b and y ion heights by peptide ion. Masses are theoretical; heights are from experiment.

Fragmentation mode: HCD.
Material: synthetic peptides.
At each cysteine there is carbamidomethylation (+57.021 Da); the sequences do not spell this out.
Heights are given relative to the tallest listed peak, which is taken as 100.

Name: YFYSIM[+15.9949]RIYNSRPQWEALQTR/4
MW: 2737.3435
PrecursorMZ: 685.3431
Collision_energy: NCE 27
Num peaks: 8
311.139 14 b2
689.018 4 y16+++
726.713 4 y17+++
743.381 3 y12++
755.723 27 y18+++
810.078 100 y19+++
824.913 4 y13++
859.101 21 y20+++

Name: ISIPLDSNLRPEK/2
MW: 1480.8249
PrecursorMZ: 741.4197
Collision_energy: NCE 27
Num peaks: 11
201.123 5 b2
373.208 3 y3
529.309 2 y4
584.820 100 y10++
641.362 16 y11++
684.878 5 y12++
843.468 5 y7
958.495 6 y8
1071.579 3 y9
1109.631 3 b10
1168.632 40 y10

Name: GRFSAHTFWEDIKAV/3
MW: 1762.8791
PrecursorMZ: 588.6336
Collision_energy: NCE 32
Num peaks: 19
118.086 12 y1
189.123 17 y2
317.218 14 y3
328.667 25 b6++
379.191 34 b7++
430.302 7 y4
448.230 2 b4
452.725 12 b8++
519.267 17 b5
545.765 8 b9++
610.286 15 b10++
656.326 22 b6
667.799 100 b11++
674.372 3 y6
724.341 11 b12++
757.374 6 b7
860.451 8 y7
904.442 9 b8
1334.591 6 b11

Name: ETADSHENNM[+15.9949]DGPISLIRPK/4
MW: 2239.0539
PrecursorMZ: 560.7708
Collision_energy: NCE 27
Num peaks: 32
147.113 3 y1
231.098 10 b2
244.166 13 y2
257.179 2 y4++
308.539 4 y8+++
313.721 6 y5++
327.547 2 y9+++
357.237 22 y6++
400.267 19 y3
413.779 3 y7++
414.901 10 y11+++
452.915 12 y12+++
462.305 44 y8++
490.816 76 y9++
513.351 53 y4
548.330 100 y10++
579.630 11 y15+++
608.640 44 y16+++
621.847 30 y11++
626.435 31 y5
646.983 56 y17+++
670.662 79 y18+++
678.869 10 y12++
704.344 11 y19+++
713.467 97 y6
735.890 6 y13++
800.412 6 y14++
826.551 13 y7
912.457 2 y16++
923.604 10 y8
980.625 3 y9
1095.652 2 y10

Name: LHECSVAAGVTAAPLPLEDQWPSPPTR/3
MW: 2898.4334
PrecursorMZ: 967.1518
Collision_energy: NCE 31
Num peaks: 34
175.119 3 y1
251.150 13 b2
373.219 3 y3
380.193 9 b3
399.184 4 b7++
434.703 7 b8++
463.213 15 b9++
470.272 41 y4
512.748 10 b10++
540.224 8 b4
557.304 9 y5
563.271 21 b11++
627.255 4 b5
634.309 3 b13++
654.357 100 y6
711.854 38 y12++
726.324 23 b6
797.361 32 b7
816.923 3 y14++
840.436 25 y7
868.398 42 b8
925.420 60 b9
968.495 29 y8
1024.488 27 b10
1083.522 15 y9
1125.536 8 b11
1196.573 13 b12
1212.564 17 y10
1267.610 31 b13
1325.648 3 y11
1422.701 74 y12
1477.747 7 b15
1632.838 64 y14
1703.875 3 y15

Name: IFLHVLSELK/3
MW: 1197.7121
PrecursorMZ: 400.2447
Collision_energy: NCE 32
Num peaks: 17
147.113 50 y1
256.155 2 b4++
260.197 64 y2
261.160 9 b2
374.244 1 b3
389.239 6 y3
413.245 100 y7++
469.787 16 y8++
476.271 32 y4
511.303 8 b4
543.321 8 y9++
589.356 68 y5
610.371 14 b5
688.424 73 y6
810.487 1 b7
825.483 38 y7
938.567 2 y8

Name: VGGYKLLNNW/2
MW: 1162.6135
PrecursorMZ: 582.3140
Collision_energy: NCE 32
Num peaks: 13
157.097 47 b2
205.097 100 y1
214.119 16 b3
319.140 29 y2
377.182 15 b4
505.277 20 b5
618.361 50 b6
731.445 44 b7
787.446 28 y6
845.488 46 b8
959.531 40 b9
1007.531 17 y8
1064.552 30 y9

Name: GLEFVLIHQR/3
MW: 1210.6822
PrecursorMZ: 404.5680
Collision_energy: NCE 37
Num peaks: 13
171.113 24 b2
175.119 42 y1
220.622 33 y3++
277.164 12 y4++
300.155 1 b3
303.178 34 y2
333.706 11 y5++
383.240 4 y6++
440.236 100 y3
553.320 84 y4
666.405 94 y5
765.473 32 y6
912.541 2 y7

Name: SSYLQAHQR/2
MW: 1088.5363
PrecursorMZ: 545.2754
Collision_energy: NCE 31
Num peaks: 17
175.071 10 b2
175.119 19 y1
303.178 21 y2
320.170 8 y5++
338.135 38 b3
376.712 32 y6++
440.236 44 y3
451.219 16 b4
458.243 46 y7++
501.759 17 y8++
511.274 79 y4
579.277 5 b5
639.332 100 y5
650.314 4 b6
752.416 59 y6
787.373 5 b7
915.480 21 y7

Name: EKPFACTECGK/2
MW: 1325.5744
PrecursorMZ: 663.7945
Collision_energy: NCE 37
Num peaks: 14
147.113 6 y1
204.134 18 y2
258.145 7 b2
355.198 3 b3
364.165 57 y3
377.647 2 y6++
493.208 20 y4
535.226 28 y9++
594.255 32 y5
599.273 4 y10++
754.286 50 y6
825.323 100 y7
972.391 60 y8
1069.444 89 y9

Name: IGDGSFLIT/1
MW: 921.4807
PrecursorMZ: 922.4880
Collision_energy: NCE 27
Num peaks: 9
233.150 3 y2
343.161 6 b4
430.193 7 b5
493.302 2 y4
577.262 48 b6
690.346 100 b7
752.383 4 y7
803.430 48 b8
809.404 6 y8

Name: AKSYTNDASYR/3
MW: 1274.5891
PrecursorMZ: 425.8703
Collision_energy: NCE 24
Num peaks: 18
175.119 7 y1
200.139 8 b2
213.111 3 y3++
248.629 2 y4++
276.145 1 b5++
333.166 1 b6++
338.182 20 y2
390.680 6 b7++
425.214 100 y3
450.235 3 b4
496.251 28 y4
551.282 4 b5
602.783 2 y10++
611.278 17 y5
665.325 3 b6
725.321 4 y6
780.352 14 b7
826.369 1 y7

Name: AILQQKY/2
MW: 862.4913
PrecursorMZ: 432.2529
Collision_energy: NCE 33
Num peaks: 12
182.081 44 y1
185.128 84 b2
298.213 6 b3
310.176 67 y2
340.192 9 y5++
396.734 3 y6++
426.271 3 b4
438.235 41 y3
554.330 3 b5
566.293 28 y4
679.377 100 y5
792.461 7 y6

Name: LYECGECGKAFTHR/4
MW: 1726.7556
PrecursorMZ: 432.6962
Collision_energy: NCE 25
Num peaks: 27
156.593 1 y2++
175.119 11 y1
207.116 2 y3++
277.155 18 b2
280.651 3 y4++
312.178 9 y2
316.169 4 y5++
326.164 4 y8+++
380.217 3 y6++
388.186 8 y10+++
406.197 3 b3
408.727 17 y7++
413.226 19 y3
441.529 34 y11+++
484.543 10 y12+++
488.743 54 y8++
538.898 23 y13+++
553.264 12 y9++
560.294 14 y4
581.775 100 y10++
623.249 1 b5
631.331 17 y5
661.790 73 y11++
726.311 18 y12++
759.426 2 y6
816.448 3 y7
976.478 1 y8